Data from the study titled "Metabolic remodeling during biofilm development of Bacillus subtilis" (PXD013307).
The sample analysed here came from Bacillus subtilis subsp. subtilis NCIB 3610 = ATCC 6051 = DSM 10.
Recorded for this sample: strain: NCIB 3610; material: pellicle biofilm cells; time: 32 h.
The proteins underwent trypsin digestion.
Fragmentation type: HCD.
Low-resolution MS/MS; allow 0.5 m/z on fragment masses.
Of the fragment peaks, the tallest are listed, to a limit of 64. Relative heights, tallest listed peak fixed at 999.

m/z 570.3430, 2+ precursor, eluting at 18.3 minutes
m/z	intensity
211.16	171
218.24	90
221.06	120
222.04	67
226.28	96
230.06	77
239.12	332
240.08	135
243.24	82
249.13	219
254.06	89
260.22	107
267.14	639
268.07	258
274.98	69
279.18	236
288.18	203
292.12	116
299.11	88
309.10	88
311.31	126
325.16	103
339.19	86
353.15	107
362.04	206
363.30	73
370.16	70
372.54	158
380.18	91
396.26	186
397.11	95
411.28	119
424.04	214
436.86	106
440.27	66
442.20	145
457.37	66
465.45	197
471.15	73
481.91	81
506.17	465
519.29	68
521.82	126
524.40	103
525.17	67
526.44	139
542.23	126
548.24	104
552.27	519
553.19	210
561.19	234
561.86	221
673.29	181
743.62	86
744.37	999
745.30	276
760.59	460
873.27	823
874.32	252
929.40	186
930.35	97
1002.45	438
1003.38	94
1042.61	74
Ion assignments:
411.28: y3+ +HVR
548.24: y4+ +H
744.37: y6+ +PV
436.86: y7++ +K
929.40: y8+ +G
465.45: y8++
1042.61: y9+ +I
521.82: y9++
211.16: b2+ +PI
268.07: b3+ +G
396.26: b4+ +K
561.19: p-H2O++
745.30: y6+ isotope
930.35: y8+ isotope
Leading candidate: PIGKPVHHVR
Certainty: 0.99
Runners-up: none close
Modifications: none
Formula: C52H86N18O11
Calculated monoisotopic mass: 1138.6723 Da
Backbone bonds with an ion: 6 of 9
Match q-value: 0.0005
Observed mass: 1138.671 Da
Order not shown by the fragments: P5-V6, H8-R10